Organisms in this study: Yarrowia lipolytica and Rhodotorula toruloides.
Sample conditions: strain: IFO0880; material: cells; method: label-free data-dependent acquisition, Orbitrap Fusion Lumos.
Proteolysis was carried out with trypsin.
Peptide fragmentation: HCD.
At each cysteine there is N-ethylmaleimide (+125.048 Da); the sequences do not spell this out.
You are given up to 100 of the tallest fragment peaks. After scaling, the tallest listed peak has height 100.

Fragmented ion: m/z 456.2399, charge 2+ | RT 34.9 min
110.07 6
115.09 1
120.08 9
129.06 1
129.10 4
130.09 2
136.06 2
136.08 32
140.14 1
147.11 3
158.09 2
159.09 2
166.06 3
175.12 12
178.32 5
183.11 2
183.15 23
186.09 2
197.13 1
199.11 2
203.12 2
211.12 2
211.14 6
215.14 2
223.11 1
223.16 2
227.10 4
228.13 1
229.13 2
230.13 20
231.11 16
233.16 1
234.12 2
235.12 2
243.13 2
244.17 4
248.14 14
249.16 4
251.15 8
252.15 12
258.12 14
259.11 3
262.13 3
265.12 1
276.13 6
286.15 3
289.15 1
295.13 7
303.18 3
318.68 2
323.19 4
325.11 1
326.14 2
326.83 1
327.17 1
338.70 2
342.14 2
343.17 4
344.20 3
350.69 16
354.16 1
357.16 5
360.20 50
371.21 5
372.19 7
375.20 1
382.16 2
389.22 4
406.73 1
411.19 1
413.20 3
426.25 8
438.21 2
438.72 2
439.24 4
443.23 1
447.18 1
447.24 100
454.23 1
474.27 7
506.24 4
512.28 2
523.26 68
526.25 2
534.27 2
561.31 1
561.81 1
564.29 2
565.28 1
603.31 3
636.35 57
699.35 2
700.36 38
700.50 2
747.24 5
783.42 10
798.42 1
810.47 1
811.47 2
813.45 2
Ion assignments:
y1	175.12
y2	303.18
y3	360.20
y4	523.26
y4^2	262.13
y5	636.35
y5^2	318.68
y6	783.42
b2	276.13
b3	389.22
y1-NH3	158.09
y2-NH3	286.15
y3-NH3	343.17
y4-NH3	506.24
b2-H2O	258.12
b2-NH3	259.11
b3-H2O	371.21
b3-NH3	372.19
b4-H2O	534.27
a2	248.14
precursor-H2O^2	447.24
imm(F)	120.08
imm(Y)	136.08
Likeliest peptide: QFLYGQR
Confidence in the match: confident
Mods: none | Chemical formula: C42H62N12O11 | Monoisotopic mass: 910.4661 Da | Share of listed intensity explained: 58% | Backbone bonds with an ion: 6 of 6 | Precursor neutral mass: 910.465 Da | Stretches of unproven order: none